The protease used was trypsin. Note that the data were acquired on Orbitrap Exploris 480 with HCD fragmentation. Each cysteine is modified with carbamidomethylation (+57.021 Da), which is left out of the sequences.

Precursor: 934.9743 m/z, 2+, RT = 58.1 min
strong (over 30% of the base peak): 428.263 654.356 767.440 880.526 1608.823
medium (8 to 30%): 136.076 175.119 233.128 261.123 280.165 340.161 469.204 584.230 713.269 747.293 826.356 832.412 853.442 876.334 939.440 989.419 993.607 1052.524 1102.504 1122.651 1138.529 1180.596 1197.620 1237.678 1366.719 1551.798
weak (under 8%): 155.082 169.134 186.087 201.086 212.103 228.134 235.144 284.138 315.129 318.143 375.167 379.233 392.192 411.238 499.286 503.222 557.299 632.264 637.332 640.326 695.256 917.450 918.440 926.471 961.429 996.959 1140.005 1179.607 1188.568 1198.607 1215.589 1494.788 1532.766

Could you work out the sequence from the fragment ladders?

Given a precursor m/z of 934.9743 and a charge of 2+, the neutral mass equals 1867.934 Da.

y ladder, read from the C-terminal end, beginning with water plus a proton (19.018):
y1 175.119: +156.101 = R
y(n) 428.263: +253.144 = possibly P + R
y(n) 557.299: +129.036 = E
y(n) 654.356: +97.057 = P
y(n) 767.440: +113.084 = L/I
y(n) 880.526: +113.086 = L/I
y(n) 993.607: +113.081 = L/I
y(n) 1122.651: +129.044 = E
y(n) 1237.678: +115.027 = D
y(n) 1366.719: +129.041 = E
y(n) 1494.788: +128.069 = Q
y(n) 1551.798: +57.010 = G
y(n) 1608.823: +57.025 = G
Mass difference, last y ion to MH+: 260.12 = possibly L/I + M(+15.99), or P + Y

Beginning at a proton (1.007), read the b ions from the N-terminus:
b2 261.123: +260.116 = possibly L/I + M(+15.99), or P + Y
b3 318.143: +57.020 = G
b4 375.167: +57.024 = G
b5 503.222: +128.055 = Q
b6 632.264: +129.042 = E
b7 747.293: +115.029 = D
b8 876.334: +129.041 = E
b9 989.419: +113.085 = L/I
b10 1102.504: +113.085 = L/I
b11 1215.589: +113.085 = L/I

Combined: <260.116>GGQEDELLLPE<253.144>R. These steps give only the mass of each gap. Any L could be I.

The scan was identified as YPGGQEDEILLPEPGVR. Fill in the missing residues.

260.116: YP, 260.116 by calculation
253.144: PGV, 253.143 by calculation
Calculated mass 1867.932 Da; observed 1867.934 Da.

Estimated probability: 99%
What each peak is: 654.356 = y6; 428.263 = y4; 880.526 = y8; 767.440 = y7; 1608.823 = y15; 136.076 = immonium Y; 1237.678 = y11; 853.442 = y16++; 1366.719 = y12; 993.607 = y9; 1122.651 = y10; 175.119 = y1; 233.128 = a2; 340.161 = int PGGQ; 584.230 = int PGGQED; 989.419 = b9; 1102.504 = b10; 469.204 = int PGGQE; 876.334 = b8; 1551.798 = y14; 261.123 = b2; 747.293 = b7; 557.299 = y5; 1215.589 = b11; 411.238 = y4-NH3; 503.222 = b5; 632.264 = b6; 155.082 = int PG; 1494.788 = y13; 186.087 = int GQ; 315.129 = int GQE; 212.103 = int PGG; 961.429 = a9; 318.143 = b3; 637.332 = y6-NH3; 375.167 = b4